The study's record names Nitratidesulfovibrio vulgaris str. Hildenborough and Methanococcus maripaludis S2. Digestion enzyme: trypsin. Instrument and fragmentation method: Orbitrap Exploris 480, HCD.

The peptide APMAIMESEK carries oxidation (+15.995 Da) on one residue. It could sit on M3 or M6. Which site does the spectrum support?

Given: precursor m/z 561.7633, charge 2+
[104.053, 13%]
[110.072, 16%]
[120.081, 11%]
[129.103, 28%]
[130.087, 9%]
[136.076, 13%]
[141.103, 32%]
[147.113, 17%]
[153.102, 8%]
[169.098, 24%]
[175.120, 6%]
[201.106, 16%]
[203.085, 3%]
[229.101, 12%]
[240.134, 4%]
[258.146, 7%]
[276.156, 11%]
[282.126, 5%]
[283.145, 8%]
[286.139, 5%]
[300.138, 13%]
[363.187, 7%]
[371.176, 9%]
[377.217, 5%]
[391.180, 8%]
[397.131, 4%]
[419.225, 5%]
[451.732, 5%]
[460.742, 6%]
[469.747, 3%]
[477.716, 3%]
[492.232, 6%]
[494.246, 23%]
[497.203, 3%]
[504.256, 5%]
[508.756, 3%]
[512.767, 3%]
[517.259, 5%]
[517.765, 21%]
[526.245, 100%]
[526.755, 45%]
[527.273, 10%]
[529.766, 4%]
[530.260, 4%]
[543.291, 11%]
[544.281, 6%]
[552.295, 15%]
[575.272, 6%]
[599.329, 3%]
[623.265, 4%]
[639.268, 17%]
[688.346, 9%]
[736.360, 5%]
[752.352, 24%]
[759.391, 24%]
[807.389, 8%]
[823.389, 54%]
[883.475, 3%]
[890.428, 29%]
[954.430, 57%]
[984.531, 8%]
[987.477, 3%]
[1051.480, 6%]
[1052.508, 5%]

A modification at M6 accounts for y5 at 639.268, y6 at 752.352 and y7 at 823.389, whereas one at M3 does not. APMAIM[Oxidation]ESEK, modified at M6.

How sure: near certain, 99%
Peak labels:
526.25,y9^2+
954.43,y8
823.39,y7
141.10,a2
890.43,y8-CH4SO
129.10,y1-H2O
759.39,y7-CH4SO
752.35,y6
169.10,b2
494.25,y9-CH4SO^2+
147.11,y1
639.27,y5
201.11,internal-PM-CO
300.14,b3
104.05,M immonium
229.10,internal-PM
276.16,y2
130.09,y1-NH3
371.18,b4
363.19,y3
258.15,y2-H2O
575.27,y5-CH4SO
492.23,y4
1051.48,y9
282.13,b3-H2O
529.77,p-CH4SO^2+
477.72,y8^2+
203.09,internal-MA